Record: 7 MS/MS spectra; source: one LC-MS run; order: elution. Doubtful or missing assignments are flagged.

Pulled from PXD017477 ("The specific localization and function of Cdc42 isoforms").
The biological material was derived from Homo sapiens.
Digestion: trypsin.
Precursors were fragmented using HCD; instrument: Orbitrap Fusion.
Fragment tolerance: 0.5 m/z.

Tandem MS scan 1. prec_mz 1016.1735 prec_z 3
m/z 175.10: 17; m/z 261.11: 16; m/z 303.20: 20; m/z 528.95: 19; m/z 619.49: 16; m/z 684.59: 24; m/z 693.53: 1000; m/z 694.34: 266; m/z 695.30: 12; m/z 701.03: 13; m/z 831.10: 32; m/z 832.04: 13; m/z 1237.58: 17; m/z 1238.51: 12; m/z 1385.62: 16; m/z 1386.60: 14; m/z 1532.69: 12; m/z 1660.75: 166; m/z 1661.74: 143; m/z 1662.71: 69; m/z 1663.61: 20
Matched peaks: nothing assigned
Matches: not identified

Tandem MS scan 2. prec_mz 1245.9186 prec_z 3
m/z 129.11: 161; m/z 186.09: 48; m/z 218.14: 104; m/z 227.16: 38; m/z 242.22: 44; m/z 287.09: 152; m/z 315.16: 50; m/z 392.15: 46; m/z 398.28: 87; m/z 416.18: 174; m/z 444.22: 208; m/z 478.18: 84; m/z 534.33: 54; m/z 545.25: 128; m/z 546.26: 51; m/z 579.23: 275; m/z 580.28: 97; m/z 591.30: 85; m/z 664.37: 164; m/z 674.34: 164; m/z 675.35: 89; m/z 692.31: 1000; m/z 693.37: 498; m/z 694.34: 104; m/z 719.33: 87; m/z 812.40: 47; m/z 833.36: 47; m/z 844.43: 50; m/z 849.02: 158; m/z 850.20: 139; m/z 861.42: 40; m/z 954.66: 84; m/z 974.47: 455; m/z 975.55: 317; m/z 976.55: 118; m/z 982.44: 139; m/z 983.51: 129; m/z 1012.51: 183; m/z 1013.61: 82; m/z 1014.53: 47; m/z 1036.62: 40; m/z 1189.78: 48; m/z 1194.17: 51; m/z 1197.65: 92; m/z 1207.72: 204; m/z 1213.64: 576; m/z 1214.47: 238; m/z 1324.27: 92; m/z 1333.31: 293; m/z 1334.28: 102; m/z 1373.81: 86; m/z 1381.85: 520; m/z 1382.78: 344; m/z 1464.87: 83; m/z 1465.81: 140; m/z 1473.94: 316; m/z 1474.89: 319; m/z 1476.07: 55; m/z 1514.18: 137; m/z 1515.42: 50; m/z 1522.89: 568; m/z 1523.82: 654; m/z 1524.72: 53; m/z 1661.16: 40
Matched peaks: nothing assigned
Matches: unknown

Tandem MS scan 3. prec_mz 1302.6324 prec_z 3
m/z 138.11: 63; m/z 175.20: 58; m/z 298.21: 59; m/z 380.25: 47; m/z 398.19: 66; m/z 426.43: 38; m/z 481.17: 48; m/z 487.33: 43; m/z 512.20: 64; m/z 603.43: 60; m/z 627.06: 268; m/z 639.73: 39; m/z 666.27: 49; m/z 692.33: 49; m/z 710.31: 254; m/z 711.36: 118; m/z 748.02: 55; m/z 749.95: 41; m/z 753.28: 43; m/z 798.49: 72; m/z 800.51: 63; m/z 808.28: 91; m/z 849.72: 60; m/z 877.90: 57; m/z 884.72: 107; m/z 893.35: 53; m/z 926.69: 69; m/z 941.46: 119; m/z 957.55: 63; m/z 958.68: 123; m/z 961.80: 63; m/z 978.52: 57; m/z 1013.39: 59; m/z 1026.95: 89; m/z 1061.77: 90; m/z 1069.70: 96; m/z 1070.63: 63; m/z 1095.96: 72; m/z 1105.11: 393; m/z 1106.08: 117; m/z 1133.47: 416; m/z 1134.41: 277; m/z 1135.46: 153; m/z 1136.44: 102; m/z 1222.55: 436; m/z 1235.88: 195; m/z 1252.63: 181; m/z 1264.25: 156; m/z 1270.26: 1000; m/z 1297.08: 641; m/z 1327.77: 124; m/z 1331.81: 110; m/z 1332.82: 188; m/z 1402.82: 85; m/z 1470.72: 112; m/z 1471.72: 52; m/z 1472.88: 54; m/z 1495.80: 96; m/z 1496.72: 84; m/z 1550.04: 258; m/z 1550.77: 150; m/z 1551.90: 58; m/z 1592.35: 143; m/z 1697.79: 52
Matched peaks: y1 at 175.20, b4-98 at 380.25, b5-98 at 481.17, y4 at 512.20, y11^2 at 627.06, b7-98 or y6-17 at 710.31, y7 at 798.49, b15-98^2 at 800.51, b7 at 808.28, b17-98^2 at 877.90, y16^2 at 884.72, b17^2 at 926.69, y18^2 at 978.52, b19^2 at 1026.95, b21-98^2 at 1069.70, y21-18^2 at 1095.96, y21^2 at 1105.11, y11 at 1252.63, p-98^3 at 1270.26, b25^2 at 1327.77, y29^2 at 1550.04
Matches:
1) NS(ph)PVTKTPPRDLPTIPGVTSPSSDEPPMEASQSHLR (low)
2) NSPVT(ph)KTPPRDLPTIPGVTSPSSDEPPMEASQSHLR (very low)
3) NSPVTKT(ph)PPRDLPTIPGVTSPSSDEPPMEASQSHLR (very low)
The peaks do not settle the modification site.
Protein: Eukaryotic translation initiation factor 4E-binding protein 1 (EIF4EBP1, Q13541)
Protein positions: 64-99

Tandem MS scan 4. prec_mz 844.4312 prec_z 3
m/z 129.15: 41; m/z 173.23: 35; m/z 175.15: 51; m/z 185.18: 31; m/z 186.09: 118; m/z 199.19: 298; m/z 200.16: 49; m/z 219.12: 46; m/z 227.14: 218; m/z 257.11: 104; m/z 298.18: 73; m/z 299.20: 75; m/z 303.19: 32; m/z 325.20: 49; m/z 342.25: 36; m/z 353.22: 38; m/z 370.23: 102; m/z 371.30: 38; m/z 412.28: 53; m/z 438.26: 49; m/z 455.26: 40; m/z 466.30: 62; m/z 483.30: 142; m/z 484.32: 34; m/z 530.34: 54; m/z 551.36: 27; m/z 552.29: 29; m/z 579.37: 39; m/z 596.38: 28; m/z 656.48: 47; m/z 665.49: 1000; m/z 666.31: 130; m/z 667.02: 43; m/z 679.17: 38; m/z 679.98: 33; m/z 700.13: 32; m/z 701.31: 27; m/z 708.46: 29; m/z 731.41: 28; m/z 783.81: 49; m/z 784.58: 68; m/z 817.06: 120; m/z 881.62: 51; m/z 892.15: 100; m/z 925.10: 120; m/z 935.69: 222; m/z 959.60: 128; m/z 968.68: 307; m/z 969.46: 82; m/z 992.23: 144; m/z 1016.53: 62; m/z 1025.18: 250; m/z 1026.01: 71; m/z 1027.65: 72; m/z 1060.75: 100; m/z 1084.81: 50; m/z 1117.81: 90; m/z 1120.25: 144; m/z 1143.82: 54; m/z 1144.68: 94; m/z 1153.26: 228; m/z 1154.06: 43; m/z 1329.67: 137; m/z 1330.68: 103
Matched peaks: y1 at 175.15, a2 at 199.19, b2 at 227.14, b3 at 298.18, b4 at 412.28, a5 at 455.26, b5-17 at 466.30, b5 at 483.30, b5 iso1 at 484.32, y4 at 530.34, b6-17 at 579.37, b6 at 596.38, y11^2 at 665.49, y14^2 at 817.06, y16^2 at 925.10, y17-18^2 at 959.60, y17^2 at 968.68, y8 at 1016.53, y18^2 at 1025.18, y19^2 at 1060.75, y20^2 at 1117.81, y21^2 at 1153.26, y11 at 1329.67, y11 iso1 at 1330.68
Matches:
1) IIANALSSEPAC[+31.9898]LAEIEEDKARR (very low)

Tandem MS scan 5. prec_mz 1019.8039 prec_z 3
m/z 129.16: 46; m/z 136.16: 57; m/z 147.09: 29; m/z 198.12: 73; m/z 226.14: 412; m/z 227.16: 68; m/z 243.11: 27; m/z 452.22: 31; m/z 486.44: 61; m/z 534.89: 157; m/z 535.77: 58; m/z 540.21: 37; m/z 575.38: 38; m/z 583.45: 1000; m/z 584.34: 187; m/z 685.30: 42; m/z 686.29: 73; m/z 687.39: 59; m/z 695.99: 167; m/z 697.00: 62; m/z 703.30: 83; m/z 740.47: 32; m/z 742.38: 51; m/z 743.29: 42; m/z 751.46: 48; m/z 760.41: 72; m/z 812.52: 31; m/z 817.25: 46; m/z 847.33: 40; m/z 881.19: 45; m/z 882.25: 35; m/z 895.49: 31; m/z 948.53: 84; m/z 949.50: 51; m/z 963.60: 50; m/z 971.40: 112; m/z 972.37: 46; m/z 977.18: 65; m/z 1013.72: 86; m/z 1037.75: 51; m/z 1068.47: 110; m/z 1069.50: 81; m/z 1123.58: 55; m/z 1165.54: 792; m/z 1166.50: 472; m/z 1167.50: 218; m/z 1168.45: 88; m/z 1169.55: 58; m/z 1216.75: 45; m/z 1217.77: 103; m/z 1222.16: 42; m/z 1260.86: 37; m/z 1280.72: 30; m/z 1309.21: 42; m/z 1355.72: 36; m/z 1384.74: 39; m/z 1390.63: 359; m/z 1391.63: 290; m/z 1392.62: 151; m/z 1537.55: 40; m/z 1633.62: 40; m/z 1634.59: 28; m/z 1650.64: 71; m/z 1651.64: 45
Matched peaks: Y immonium at 136.16, y1 at 147.09, b2 at 243.11, y4 at 452.22, y9^2 at 486.44, y10^2 at 534.89, y11^2 at 583.45, b7-18 at 685.30, y6 at 686.29, b7 at 703.30, y7 at 817.25, b9 at 847.33, y9 at 971.40, y9 iso1 at 972.37, p-18^3 at 1013.72, y10 at 1068.47, y10 iso1 at 1069.50, y11 at 1165.54, y11 iso1 at 1166.50, b29^2 at 1384.74, b18 at 1537.55, b19-17 at 1633.62, b19-17 iso1 at 1634.59, b19 at 1650.64, b19 iso1 at 1651.64
Matches:
1) QNSSSAQGSSSNSGGGSGIP(ox)QPPPGMSFYAAK with an M+1 precursor (medium)

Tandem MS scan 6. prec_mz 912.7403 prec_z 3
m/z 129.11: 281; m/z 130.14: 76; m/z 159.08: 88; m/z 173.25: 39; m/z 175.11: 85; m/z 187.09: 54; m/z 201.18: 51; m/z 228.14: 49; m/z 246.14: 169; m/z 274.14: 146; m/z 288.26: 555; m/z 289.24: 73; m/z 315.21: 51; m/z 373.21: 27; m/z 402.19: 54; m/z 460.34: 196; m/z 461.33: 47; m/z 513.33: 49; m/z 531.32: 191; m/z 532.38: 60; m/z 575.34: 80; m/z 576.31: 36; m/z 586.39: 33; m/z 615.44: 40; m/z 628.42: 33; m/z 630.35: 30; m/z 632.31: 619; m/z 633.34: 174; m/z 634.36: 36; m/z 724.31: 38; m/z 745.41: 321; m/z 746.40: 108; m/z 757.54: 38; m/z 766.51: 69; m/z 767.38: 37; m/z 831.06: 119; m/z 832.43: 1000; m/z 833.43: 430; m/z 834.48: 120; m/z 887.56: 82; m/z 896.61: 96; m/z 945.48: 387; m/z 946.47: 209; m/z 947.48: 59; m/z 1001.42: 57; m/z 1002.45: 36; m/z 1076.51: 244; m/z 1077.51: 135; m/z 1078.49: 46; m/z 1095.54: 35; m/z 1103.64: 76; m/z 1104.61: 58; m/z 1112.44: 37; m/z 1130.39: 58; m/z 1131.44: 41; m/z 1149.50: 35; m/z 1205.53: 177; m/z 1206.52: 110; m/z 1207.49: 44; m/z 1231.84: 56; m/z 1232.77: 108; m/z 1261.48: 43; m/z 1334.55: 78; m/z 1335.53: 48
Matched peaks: W immonium at 159.08, y1 at 175.11, a2 at 246.14, b2 at 274.14, y2 at 288.26, y7^2 at 373.21, b3 at 402.19, y4 at 460.34, y4 iso1 at 461.33, b4-18 at 513.33, b4 at 531.32, b4 iso1 at 532.38, y5 at 575.34, y5 iso1 at 576.31, b5 at 628.42, y6 at 632.31, y6 iso1 at 633.34, y7 at 745.41, y7 iso1 at 746.40, y8 at 832.43, y8 iso1 at 833.43, b15-18^2 at 887.56, b15^2 at 896.61, y9 at 945.48, y9 iso1 at 946.47, y20^2 at 1103.64
Matches:
1) SWKEPCQVQSCQEE[-18.0106]M[+15.9949]ISLGDGDIR (very low)
2) SWKEPCQVQSCQE[-18.0106]EM[+15.9949]ISLGDGDIR (very low)
3) SWKEPCQVQS[-18.0106]CQEEM[+15.9949]ISLGDGDIR (very low)
The peaks do not settle the modification site.

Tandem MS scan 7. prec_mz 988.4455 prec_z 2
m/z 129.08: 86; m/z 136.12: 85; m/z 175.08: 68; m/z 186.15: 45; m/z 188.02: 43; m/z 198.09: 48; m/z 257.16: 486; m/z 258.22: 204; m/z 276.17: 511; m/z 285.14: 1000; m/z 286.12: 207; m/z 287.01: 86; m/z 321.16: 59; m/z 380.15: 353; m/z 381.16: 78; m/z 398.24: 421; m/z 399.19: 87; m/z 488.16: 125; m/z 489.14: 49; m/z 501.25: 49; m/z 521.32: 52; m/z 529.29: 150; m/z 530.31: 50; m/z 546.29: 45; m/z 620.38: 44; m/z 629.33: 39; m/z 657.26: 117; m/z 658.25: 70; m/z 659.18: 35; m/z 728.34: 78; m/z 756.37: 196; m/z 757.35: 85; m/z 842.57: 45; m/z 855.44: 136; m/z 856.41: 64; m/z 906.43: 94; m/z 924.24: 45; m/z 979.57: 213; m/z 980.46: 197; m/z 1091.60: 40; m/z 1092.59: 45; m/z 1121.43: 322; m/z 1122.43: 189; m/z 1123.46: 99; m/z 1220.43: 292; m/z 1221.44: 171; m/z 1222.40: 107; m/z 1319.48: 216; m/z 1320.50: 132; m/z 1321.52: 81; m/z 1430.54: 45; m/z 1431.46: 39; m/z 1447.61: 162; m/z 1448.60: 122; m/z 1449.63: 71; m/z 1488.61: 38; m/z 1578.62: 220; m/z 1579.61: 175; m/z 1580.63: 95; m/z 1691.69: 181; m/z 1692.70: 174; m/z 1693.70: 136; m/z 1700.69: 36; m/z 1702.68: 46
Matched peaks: nothing assigned
Matches: none found